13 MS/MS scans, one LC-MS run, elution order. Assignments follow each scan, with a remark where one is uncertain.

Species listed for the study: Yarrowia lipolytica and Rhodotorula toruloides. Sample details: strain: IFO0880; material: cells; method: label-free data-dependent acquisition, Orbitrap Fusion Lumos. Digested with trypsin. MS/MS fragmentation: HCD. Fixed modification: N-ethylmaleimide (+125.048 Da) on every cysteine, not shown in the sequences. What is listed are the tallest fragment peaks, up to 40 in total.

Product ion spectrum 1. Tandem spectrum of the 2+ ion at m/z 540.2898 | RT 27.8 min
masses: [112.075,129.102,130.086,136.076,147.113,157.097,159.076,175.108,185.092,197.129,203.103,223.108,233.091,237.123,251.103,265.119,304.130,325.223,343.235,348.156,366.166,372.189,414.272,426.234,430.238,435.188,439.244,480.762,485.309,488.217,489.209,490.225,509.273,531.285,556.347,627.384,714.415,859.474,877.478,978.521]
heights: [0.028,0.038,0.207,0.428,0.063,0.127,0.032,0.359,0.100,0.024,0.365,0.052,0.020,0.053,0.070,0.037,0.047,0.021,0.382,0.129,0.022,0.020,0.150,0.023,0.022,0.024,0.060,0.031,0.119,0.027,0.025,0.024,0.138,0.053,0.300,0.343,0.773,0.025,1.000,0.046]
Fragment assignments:
mz,ion
129.102,y1-H2O
130.086,y1-NH3
136.076,imm(Y)
147.113,y1
159.076,internal SA
175.108,a2
185.092,b2-H2O
197.129,internal PV
203.103,b2
223.108,internal YS-CO
233.091,internal YS-H2O
237.123,internal TY-CO
251.103,internal YS
265.119,internal TY
325.223,y3-H2O
343.235,y3
348.156,b3-H2O
366.166,b3
414.272,y4
430.238,y9-H2O²⁺
435.188,b4-H2O
439.244,y9²⁺
480.762,y10-H2O²⁺
485.309,y5
531.285,precursor-H2O²⁺
556.347,y6
627.384,y7
714.415,y8
859.474,y9-H2O
877.478,y9
978.521,y10
Putative peptide: TTYSAAAAPVK [99%]
Theoretical neutral mass: 1078.5659 Da
Mass error: -0.8 ppm
Precursor neutral mass: 1078.565 Da

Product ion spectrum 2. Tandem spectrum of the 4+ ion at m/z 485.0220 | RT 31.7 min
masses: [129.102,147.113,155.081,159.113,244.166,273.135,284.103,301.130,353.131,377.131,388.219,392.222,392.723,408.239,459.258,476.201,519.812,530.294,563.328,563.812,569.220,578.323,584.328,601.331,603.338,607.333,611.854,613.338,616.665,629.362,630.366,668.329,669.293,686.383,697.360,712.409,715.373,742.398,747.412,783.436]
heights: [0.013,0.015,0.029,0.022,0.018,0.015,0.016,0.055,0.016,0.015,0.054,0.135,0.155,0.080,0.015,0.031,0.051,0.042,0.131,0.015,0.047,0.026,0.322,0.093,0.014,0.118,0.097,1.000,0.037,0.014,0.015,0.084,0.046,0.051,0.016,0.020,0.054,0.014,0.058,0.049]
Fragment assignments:
mz,ion
159.113,a2
408.239,y11³⁺
519.812,y9²⁺
563.328,y10²⁺
584.328,y16³⁺
603.338,y11-NH3²⁺
611.854,y11²⁺
613.338,b12²⁺
697.360,b7-H2O
712.409,y6
715.373,b7
747.412,y14²⁺
Putative peptide: VSTRPSSPSGLRPLQQAR [90%]
Theoretical neutral mass: 1936.0603 Da
Mass error: -0.7 ppm
Precursor neutral mass: 1936.059 Da

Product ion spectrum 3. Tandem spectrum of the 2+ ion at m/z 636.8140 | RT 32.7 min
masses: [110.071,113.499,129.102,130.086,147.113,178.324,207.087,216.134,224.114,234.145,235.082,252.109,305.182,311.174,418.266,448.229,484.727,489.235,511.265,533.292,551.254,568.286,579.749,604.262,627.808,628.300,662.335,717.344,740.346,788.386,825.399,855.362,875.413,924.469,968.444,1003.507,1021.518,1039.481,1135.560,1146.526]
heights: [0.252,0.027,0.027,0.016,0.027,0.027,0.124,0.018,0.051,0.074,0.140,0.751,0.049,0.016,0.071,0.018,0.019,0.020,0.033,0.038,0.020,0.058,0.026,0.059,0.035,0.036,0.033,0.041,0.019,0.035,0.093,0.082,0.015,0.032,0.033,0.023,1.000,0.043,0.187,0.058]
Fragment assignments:
mz,ion
110.071,imm(H)
129.102,y1-H2O
130.086,y1-NH3
147.113,y1
216.134,y2-H2O
224.114,a2
234.145,y2
235.082,b2-NH3
252.109,b2
305.182,y3
418.266,y4
448.229,b4
484.727,b8²⁺
489.235,internal PVYE
511.265,y9²⁺
533.292,y5
568.286,y10²⁺
604.262,internal PVYED
627.808,precursor-H2O²⁺
628.300,precursor-NH3²⁺
662.335,y6
717.344,internal PVYEDI
825.399,y7
855.362,b7
924.469,y8
968.444,b8
1003.507,y9-H2O
1021.518,y9
1039.481,b9
1135.560,y10
Putative peptide: HNPVYEDIASK [99%]
Theoretical neutral mass: 1271.6146 Da
Mass error: -0.9 ppm
Precursor neutral mass: 1271.613 Da

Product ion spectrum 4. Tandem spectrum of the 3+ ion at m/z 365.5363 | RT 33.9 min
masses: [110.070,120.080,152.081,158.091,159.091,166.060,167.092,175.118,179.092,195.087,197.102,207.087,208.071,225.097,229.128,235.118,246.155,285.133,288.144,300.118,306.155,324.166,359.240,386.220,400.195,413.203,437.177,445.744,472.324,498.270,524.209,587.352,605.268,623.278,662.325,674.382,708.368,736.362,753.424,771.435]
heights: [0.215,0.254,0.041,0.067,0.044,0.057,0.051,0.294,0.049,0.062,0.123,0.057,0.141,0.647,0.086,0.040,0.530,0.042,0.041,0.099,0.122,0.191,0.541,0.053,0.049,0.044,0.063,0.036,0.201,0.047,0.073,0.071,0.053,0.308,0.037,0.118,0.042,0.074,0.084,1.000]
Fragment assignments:
mz,ion
110.070,imm(H)
158.091,y1-NH3
175.118,y1
197.102,internal SH-CO
207.087,internal SH-H2O
225.097,internal SH
229.128,y2-NH3
235.118,internal HP
246.155,y2
300.118,internal PSD
306.155,b3-H2O
324.166,b3
359.240,y3
386.220,y7²⁺
413.203,internal PSDL
437.177,internal HPSD
445.744,y8-H2O²⁺
472.324,y4
498.270,y9²⁺
587.352,y5
605.268,b6-H2O
623.278,b6
674.382,y6
708.368,a7
736.362,b7
753.424,y7-H2O
771.435,y7
Putative peptide: VSHPSDLLAR [99%]
Theoretical neutral mass: 1093.5880 Da
Mass error: -0.9 ppm
Precursor neutral mass: 1093.587 Da

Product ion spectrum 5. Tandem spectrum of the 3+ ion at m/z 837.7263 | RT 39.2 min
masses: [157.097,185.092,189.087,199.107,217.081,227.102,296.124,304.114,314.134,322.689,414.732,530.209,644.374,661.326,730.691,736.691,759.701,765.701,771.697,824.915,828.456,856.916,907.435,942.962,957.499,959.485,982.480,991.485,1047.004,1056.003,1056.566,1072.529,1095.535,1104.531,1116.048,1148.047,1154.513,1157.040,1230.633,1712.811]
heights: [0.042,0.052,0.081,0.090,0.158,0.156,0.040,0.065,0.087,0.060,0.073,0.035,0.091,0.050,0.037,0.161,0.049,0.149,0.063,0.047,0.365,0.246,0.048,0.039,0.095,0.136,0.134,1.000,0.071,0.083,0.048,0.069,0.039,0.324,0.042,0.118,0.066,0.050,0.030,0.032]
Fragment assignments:
mz,ion
157.097,internal SP-CO
185.092,internal SP
189.087,a2
199.107,internal TP
217.081,b2
227.102,internal PE
296.124,internal ESP-H2O
304.114,b3
314.134,internal ESP
322.689,y6²⁺
414.732,y8²⁺
530.209,b5
644.374,y6
736.691,y21³⁺
765.701,y22³⁺
824.915,y16-CH4SO²⁺
828.456,y8
856.916,y16²⁺
907.435,y17²⁺
942.962,y18²⁺
957.499,y9
959.485,y19-CH4SO²⁺
982.480,y19-H2O²⁺
991.485,y19²⁺
1047.004,y20-H2O²⁺
1056.003,y20²⁺
1056.566,y10
1072.529,y21-CH4SO²⁺
1095.535,y21-H2O²⁺
1104.531,y21²⁺
1116.048,y22-CH4SO²⁺
1148.047,y22²⁺
1230.633,y12
1712.811,y16
Putative peptide: SESPEPATPHTM[Oxidation]SSVEPSPITASR [99%]
Theoretical neutral mass: 2510.1595 Da
Mass error: -1.0 ppm
Precursor neutral mass: 2510.157 Da

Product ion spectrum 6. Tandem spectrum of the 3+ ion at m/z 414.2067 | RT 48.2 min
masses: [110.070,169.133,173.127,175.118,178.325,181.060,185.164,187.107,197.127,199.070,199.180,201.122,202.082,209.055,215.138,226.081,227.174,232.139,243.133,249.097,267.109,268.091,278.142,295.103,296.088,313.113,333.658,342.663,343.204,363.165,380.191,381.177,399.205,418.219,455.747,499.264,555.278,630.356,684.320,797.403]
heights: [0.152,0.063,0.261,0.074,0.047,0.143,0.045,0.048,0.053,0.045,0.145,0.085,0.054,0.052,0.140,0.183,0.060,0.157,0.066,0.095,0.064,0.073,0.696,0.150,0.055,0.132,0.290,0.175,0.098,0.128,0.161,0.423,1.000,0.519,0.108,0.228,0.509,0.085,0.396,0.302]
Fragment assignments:
mz,ion
110.070,imm(H)
173.127,internal SI-CO
175.118,y1
199.180,internal IL-CO
201.122,internal SI
202.082,internal NS
215.138,internal LE-CO
226.081,b2-H2O
227.174,internal IL
232.139,y2
243.133,internal LE
249.097,internal EH-H2O
267.109,internal EH
278.142,y4²⁺
313.113,b3-H2O
333.658,y5-H2O²⁺
342.663,y5²⁺
380.191,internal LEH
399.205,y6²⁺
418.219,y3
455.747,y7²⁺
499.264,y8²⁺
555.278,y4
684.320,y5
797.403,y6
Putative peptide: ENSILEHWGR [99%]
Theoretical neutral mass: 1239.5996 Da
Mass error: -1.1 ppm
Precursor neutral mass: 1239.598 Da

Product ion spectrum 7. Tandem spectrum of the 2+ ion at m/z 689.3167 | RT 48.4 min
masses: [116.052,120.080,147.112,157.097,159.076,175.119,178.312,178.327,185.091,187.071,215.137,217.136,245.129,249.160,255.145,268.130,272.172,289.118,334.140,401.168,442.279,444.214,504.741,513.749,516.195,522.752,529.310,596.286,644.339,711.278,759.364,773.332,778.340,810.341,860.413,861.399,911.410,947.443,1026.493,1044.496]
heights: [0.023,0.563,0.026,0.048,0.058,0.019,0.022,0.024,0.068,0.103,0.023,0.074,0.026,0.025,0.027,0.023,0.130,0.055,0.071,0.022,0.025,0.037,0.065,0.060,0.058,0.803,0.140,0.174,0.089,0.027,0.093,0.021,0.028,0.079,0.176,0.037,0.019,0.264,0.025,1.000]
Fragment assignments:
mz,ion
120.080,imm(F)
157.097,internal PS-CO
159.076,a2
175.119,y1
185.091,internal PS
187.071,b2
217.136,internal FP-CO
245.129,internal FP
255.145,y2-NH3
272.172,y2
334.140,b3
401.168,internal PSTD
442.279,y4
513.749,y10-H2O²⁺
516.195,internal PSTDD
522.752,y10²⁺
529.310,y5
596.286,y11²⁺
644.339,y6
759.364,y7
860.413,y8
947.443,y9
1026.493,y10-H2O
1044.496,y10
Putative peptide: DAFPSTDDSGIPR [99%]
Theoretical neutral mass: 1376.6208 Da
Mass error: -1.4 ppm
Precursor neutral mass: 1376.619 Da

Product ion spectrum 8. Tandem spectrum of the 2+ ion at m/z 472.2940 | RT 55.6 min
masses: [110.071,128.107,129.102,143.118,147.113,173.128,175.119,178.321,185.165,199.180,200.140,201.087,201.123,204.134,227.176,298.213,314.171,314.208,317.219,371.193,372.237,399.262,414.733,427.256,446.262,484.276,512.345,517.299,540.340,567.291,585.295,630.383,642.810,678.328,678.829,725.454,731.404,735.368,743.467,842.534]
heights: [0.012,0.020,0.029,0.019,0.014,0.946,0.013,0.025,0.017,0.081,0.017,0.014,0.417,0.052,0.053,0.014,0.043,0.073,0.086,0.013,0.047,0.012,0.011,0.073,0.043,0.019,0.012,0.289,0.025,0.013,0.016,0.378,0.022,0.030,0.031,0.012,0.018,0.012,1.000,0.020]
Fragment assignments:
mz,ion
129.102,y1-H2O
147.113,y1
173.128,a2
199.180,internal II-CO
201.087,internal AE
201.123,b2
204.134,y2
227.176,internal II
298.213,internal IIA
314.171,internal IAE
314.208,b3
317.219,y3
371.193,internal AELG
372.237,y7²⁺
427.256,internal IIAE
446.262,y4
517.299,y5
630.383,y6
725.454,y7-H2O
743.467,y7
842.534,y8
Putative peptide: TVIIAELGK [99%]
Theoretical neutral mass: 942.5750 Da
Mass error: -1.6 ppm
Precursor neutral mass: 942.573 Da

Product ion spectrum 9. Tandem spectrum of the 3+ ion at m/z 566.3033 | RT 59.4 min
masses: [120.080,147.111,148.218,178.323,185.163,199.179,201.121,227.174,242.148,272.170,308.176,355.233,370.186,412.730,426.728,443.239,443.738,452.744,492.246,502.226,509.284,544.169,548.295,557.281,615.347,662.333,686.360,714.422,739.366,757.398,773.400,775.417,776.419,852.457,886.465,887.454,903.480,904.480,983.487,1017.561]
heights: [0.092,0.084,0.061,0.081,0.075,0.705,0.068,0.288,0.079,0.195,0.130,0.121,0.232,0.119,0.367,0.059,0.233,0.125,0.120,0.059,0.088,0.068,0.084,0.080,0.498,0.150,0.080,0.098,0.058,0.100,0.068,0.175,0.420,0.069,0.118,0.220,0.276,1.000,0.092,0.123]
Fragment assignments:
mz,ion
147.111,y1
308.176,y7²⁺
370.186,b6²⁺
426.728,b7²⁺
492.246,b8²⁺
615.347,y7
714.422,y8
739.366,b6
852.457,b7
983.487,b8
Putative peptide: RSHLMNLMVPGLSGGK [90%]
Theoretical neutral mass: 1695.8913 Da
Mass error: -1.9 ppm
Precursor neutral mass: 1695.888 Da

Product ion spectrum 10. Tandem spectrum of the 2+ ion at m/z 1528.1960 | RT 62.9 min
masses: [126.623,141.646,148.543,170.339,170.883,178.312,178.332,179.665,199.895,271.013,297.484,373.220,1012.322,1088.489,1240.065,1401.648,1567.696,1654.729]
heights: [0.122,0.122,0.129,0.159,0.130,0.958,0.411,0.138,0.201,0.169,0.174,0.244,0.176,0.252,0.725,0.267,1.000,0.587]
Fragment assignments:
mz,ion
373.220,y3
1088.489,b11
1240.065,y23²⁺
1401.648,b14
1567.696,y14
1654.729,y15
Putative peptide: GYAAVDPNSNVAELSPGGSMYQQQMSPTR [60%]
Precursor neutral mass: 3054.377 Da

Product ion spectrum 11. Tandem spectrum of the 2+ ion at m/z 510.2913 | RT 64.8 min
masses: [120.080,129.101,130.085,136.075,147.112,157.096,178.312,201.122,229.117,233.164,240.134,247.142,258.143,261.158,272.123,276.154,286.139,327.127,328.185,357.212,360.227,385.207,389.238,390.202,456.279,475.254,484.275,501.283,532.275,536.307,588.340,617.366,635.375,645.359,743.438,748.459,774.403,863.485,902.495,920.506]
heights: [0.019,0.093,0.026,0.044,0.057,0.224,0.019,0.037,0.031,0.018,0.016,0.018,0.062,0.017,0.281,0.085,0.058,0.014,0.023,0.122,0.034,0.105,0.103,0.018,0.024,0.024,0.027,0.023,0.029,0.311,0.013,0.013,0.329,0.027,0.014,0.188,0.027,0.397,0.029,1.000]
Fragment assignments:
mz,ion
120.080,imm(F)
129.101,a2
130.085,y1-NH3
147.112,y1
157.096,b2
201.122,internal DL-CO
229.117,internal DL
233.164,internal FL-CO
247.142,internal VF
258.143,y2-H2O
261.158,internal FL
272.123,b3
276.154,y2
286.139,internal GDL
328.185,internal DLV
357.212,a4
360.227,internal LVF
385.207,b4
389.238,y3
390.202,internal FLE
456.279,a5
475.254,internal DLVF
484.275,b5
501.283,precursor-H2O²⁺
536.307,y4
617.366,y5-H2O
635.375,y5
748.459,y6
863.485,y7
902.495,y8-H2O
920.506,y8
Putative peptide: VGDLVFLEK [99%]
Theoretical neutral mass: 1018.5699 Da
Mass error: -1.8 ppm
Precursor neutral mass: 1018.568 Da

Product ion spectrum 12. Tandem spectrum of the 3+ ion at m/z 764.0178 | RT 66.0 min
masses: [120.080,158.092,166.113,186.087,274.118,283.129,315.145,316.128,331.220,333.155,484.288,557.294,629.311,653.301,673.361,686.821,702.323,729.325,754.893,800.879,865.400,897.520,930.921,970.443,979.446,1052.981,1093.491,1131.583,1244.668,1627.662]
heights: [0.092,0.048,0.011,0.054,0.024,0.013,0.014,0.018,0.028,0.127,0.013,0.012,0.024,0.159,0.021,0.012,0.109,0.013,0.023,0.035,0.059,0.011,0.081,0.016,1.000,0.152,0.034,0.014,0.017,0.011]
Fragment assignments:
mz,ion
120.080,imm(F)
158.092,a2
166.113,y2²⁺
186.087,b2
315.145,b3-H2O
316.128,b3-NH3
331.220,y2
333.155,b3
629.311,y10²⁺
653.301,y16³⁺
686.821,y11²⁺
702.323,y17³⁺
800.879,y13²⁺
865.400,y14²⁺
930.921,y15²⁺
970.443,y16-H2O²⁺
979.446,y16²⁺
1052.981,y17²⁺
Putative peptide: NAFPMEEVDEELQNPTDRR [90%]
Theoretical neutral mass: 2289.0332 Da
Mass error: -0.7 ppm
Precursor neutral mass: 2289.032 Da

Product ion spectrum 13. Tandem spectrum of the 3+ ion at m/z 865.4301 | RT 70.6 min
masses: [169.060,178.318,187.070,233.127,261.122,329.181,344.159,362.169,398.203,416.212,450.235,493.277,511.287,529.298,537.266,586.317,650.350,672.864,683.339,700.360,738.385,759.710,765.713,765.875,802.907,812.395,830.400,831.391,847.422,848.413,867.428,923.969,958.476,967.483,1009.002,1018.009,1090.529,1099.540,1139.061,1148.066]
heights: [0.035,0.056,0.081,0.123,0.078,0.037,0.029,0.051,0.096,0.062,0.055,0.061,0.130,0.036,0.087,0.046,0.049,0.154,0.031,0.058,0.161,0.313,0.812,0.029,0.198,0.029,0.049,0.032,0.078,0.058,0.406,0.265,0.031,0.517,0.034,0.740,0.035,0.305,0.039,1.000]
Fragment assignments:
mz,ion
169.060,b2-H2O
187.070,b2
233.127,internal PY-CO
261.122,internal PY
344.159,internal PYT-H2O
362.169,internal PYT
672.864,y13²⁺
738.385,y14²⁺
765.713,y21³⁺
802.907,y15²⁺
867.428,y16²⁺
923.969,y17²⁺
958.476,y18-H2O²⁺
967.483,y18²⁺
1009.002,y19-H2O²⁺
1018.009,y19²⁺
1090.529,y20-H2O²⁺
1099.540,y20²⁺
1139.061,y21-H2O²⁺
1148.066,y21²⁺
Putative peptide: EGLPYTSLEEMPEGSVIGTSSVRR [90%]
Theoretical neutral mass: 2593.2694 Da
Mass error: -0.4 ppm
Precursor neutral mass: 2593.268 Da